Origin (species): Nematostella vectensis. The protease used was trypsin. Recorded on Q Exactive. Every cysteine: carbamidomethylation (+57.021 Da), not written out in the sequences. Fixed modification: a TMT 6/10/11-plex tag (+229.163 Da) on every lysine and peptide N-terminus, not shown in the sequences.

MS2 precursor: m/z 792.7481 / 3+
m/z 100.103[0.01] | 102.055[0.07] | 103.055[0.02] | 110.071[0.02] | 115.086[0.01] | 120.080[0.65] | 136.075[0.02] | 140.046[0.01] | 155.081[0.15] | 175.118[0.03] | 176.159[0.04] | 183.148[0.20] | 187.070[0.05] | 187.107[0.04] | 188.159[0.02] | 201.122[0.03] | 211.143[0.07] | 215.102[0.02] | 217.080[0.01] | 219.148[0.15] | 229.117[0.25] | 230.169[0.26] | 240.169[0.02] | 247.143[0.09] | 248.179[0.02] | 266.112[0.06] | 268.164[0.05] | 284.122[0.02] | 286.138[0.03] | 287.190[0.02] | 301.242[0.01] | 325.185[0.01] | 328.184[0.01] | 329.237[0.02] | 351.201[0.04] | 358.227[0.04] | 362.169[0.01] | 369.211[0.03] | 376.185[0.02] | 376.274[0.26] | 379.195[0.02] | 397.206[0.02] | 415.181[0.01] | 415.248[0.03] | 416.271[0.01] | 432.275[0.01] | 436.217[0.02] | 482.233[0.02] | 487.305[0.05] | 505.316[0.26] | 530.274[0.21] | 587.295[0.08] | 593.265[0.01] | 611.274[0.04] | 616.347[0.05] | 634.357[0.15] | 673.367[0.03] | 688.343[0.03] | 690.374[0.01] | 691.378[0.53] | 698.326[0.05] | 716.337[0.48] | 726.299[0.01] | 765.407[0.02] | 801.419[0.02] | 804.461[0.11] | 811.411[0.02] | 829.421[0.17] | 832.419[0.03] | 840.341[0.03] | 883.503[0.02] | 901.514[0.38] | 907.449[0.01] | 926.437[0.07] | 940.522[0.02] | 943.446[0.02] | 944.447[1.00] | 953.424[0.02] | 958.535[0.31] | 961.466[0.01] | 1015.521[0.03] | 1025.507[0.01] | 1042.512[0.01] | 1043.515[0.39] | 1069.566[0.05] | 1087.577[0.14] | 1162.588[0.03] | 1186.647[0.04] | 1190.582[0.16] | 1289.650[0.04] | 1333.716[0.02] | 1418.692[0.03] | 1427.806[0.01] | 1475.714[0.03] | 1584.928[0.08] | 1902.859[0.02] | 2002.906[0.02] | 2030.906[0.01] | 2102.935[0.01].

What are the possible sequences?
GAGDGELDVFVEGPLGEEK
Conf.: 99%

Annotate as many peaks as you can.
376.274 y1, 505.316 y2, 634.357 y3, 691.378 y4, 804.461 y5, 901.514 y6, 958.535 y7, 1087.577 y8, 1186.647 y9, 1333.716 y10, 287.190 b1, 358.227 b2, 415.248 b3, 530.274 b4, 587.295 b5, 716.337 b6, 829.421 b7, 944.447 b8, 1043.515 b9, 1190.582 b10, 1289.650 b11, 1418.692 b12, 1475.714 b13, 487.305 y2-H2O, 616.347 y3-H2O, 673.367 y4-H2O, 883.503 y6-H2O, 940.522 y7-H2O, 1069.566 y8-H2O, 765.407 y12-H2O^2, 698.326 b6-H2O, 811.411 b7-H2O, 926.437 b8-H2O, 1025.507 b9-H2O, 688.343 a6, 1015.521 a9, 1162.588 a10, 155.081 GP internal, 183.148 PL-CO internal, 187.070 GE internal, 187.107 DV-CO internal, 201.122 LD-CO internal, 211.143 PL internal, 215.102 DV internal, 219.148 VF-CO internal, 229.117 LD internal, 247.143 VF internal, 266.112 EGP-H2O internal, 268.164 GPL internal, 284.122 EGP internal, 286.138 VEG internal, 325.185 GPLG internal, 328.184 LDV internal, 362.169 DVF internal, 376.185 FVE internal, 397.206 EGPL internal, 415.181 DGEL internal, 102.055 immonium E, 120.080 immonium F, 230.169 intact tag

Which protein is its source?
Calponin-homology (CH) domain-containing protein (NEMVEDRAFT_v1g239614, A7RNL3), residues 938 to 956.

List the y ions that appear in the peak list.
y1, y2, y3, y4, y5, y6, y7, y8, y9 and y10.

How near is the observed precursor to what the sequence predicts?
The error is -1.6 ppm, given a calculated m/z of 792.7493.

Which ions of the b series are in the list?
b1, b2, b3, b4, b5, b6, b7, b8, b9, b10, b11, b12 and b13.